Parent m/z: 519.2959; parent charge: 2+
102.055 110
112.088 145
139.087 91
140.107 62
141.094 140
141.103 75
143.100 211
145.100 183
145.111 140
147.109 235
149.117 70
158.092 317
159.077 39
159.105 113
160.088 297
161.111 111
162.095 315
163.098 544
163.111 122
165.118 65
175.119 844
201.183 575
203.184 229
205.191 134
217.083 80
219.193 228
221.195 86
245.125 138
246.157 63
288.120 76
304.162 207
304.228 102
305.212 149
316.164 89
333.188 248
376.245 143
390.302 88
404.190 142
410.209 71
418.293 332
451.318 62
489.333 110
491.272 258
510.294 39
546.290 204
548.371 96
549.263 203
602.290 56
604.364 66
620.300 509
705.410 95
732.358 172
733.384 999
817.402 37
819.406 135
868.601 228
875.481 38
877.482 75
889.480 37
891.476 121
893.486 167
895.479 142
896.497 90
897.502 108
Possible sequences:
#1 (+304.21)-IASEASR, very likely, 90%
PTMs: an iTRAQ 8-plex tag on the N-terminus
Elemental formula: C36[13C]7H76N13[15N]O15
Calculated mass: 1036.5820 Da
Precursor mass error: -4.6 ppm
Share of listed intensity explained: 32%
Bond coverage: 4 of 6
Peak assignments:
102.055 110 imm(E)
112.088 145 imm(R-NH3)
139.087 91 unassigned
140.107 62 unassigned
141.094 140 unassigned
141.103 75 unassigned
143.100 211 unassigned
145.100 183 unassigned
145.111 140 unassigned
147.109 235 unassigned
149.117 70 unassigned
158.092 317 y1-NH3
159.077 39 unassigned
159.105 113 unassigned
160.088 297 unassigned
161.111 111 unassigned
162.095 315 unassigned
163.098 544 unassigned
163.111 122 unassigned
165.118 65 unassigned
175.119 844 y1
201.183 575 unassigned
203.184 229 unassigned
205.191 134 unassigned
217.083 80 unassigned
219.193 228 unassigned
221.195 86 unassigned
245.125 138 y2-NH3
246.157 63 unassigned
288.120 76 internal ASE
304.162 207 unassigned
304.228 102 unassigned
305.212 149 intact tag
316.164 89 y3-NH3
333.188 248 y3
376.245 143 unassigned
390.302 88 a1
404.190 142 unassigned
410.209 71 unassigned
418.293 332 b1
451.318 62 unassigned
489.333 110 b2
491.272 258 unassigned
510.294 39 precursor-H2O++
546.290 204 unassigned
548.371 96 a3
549.263 203 y5
602.290 56 y6-H2O
604.364 66 unassigned
620.300 509 y6
705.410 95 b4
732.358 172 unassigned
733.384 999 unassigned
817.402 37 unassigned
819.406 135 unassigned
868.601 228 unassigned
875.481 38 unassigned
877.482 75 unassigned
889.480 37 unassigned
891.476 121 unassigned
893.486 167 unassigned
895.479 142 unassigned
896.497 90 unassigned
897.502 108 unassigned

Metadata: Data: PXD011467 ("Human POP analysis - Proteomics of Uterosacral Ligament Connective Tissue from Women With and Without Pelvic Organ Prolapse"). Taxon: Homo sapiens. Conditions of this sample: material: uterosacral ligament connective tissue. The enzyme used for digestion was trypsin. Acquisition was done on Q Exactive.